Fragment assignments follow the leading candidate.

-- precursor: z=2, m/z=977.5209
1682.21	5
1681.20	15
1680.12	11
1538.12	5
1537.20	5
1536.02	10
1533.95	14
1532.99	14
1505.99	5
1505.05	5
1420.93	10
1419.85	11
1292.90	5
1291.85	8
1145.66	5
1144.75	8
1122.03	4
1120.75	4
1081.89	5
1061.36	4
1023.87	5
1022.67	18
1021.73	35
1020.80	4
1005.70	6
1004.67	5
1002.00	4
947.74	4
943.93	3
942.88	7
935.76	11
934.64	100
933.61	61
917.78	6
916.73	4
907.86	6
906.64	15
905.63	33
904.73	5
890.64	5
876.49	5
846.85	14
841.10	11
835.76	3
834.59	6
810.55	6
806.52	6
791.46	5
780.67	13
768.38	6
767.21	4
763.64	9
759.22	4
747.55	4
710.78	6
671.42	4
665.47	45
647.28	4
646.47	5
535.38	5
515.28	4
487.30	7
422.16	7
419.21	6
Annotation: y4 535.38; y6 +FQ 810.55; y8 +PN 1021.73; y9 +V 1120.75; y14 1536.02; y15^2 +R 846.85; b8 834.59; b9 +V 933.61; b11 +PN 1144.75; b12 +F 1291.85; b13 +Q 1419.85; b14 +L 1532.99; b15 +F 1680.12; y8-17 1004.67; b9-17 916.73; a9 905.63; a14 1505.05; b8 M+1 835.76; y8 M+1 1022.67; b11 M+1 1145.66; b12 M+1 1292.90; b13 M+1 1420.93; b14 M+1 1533.95; y14 M+1 1537.20
Likeliest peptide: YVRPGGGFVPNFQLFQK
Certainty: very high, 99%
Modified residues: none
Molecular formula: C94H136N24O22
Calculated monoisotopic mass: 1953.0261 Da
Mass error: +0.6 ppm
Matched intensity: 44%
Bonds covered: 9 of 16
Protein match: Glutathione peroxidase (GPX3, A0A8V0YPP2)
Position in protein: 122-138
Organism: Gallus gallus
Neutral mass: 1953.027 Da
Order taken from the database: Y1-V2, P4-F8, P10-N11, Q16-K17

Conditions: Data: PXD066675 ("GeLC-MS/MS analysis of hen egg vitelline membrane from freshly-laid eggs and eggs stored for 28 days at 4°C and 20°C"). The sample was prepared from Gallus gallus. Experimental condition: strain: Lohmann Tradition laying hens; material: egg vitelline membrane; time: 28 days storage; treatment: storage at 4 °C. enzyme=trypsin. The instrument used was LTQ Orbitrap Velos. Fragment m/z values are accurate only to about 0.5.